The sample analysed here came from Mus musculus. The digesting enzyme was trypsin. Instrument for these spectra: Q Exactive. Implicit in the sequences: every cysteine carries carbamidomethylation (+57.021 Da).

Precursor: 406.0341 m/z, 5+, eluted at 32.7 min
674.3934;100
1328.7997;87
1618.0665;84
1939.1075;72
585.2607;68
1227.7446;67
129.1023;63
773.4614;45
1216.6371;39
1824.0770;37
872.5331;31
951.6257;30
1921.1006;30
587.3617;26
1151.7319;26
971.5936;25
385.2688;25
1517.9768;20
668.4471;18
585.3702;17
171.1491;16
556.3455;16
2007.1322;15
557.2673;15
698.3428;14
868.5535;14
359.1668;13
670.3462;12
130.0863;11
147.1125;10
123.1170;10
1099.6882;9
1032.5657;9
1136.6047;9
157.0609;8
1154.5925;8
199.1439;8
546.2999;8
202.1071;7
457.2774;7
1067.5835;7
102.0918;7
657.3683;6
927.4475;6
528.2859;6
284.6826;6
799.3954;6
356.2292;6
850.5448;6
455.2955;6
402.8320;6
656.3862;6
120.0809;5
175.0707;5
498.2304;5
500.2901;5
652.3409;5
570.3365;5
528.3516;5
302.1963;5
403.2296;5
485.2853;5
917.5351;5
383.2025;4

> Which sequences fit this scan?
1. SDRPELTGAKVVVSGGRGLK, confident

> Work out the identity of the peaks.
mz,ion
129.1023,y1-H2O
130.0863,y1-NH3
147.1125,y1
171.1491,int VV-CO
175.0707,a2
199.1439,int VV
356.2292,int GAKV
359.1668,b3
383.2025,int RPE
498.2304,int DRPE
557.2673,a5
570.3365,y6-NH3
585.2607,b5
587.3617,y6
656.3862,y7-H2O
657.3683,y7-NH3
670.3462,a6
674.3934,y7
698.3428,b6
773.4614,y8
799.3954,b7
872.5331,y9
927.4475,b9
971.5936,y10
1099.6882,y11
1136.6047,b11-H2O
1227.7446,y13
1328.7997,y14
1824.0770,y18
1921.1006,y19-H2O
1939.1075,y19

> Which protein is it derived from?
Electron transfer flavoprotein subunit alpha, mitochondrial (Etfa, Q99LC5), residues 207 to 226.

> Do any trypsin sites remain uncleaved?
2, C-terminal to K10 and R17.

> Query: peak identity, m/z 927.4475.
m/z 927.4475 corresponds to b9, i.e. the first 9 residues (SDRPELTGA), charge 1+.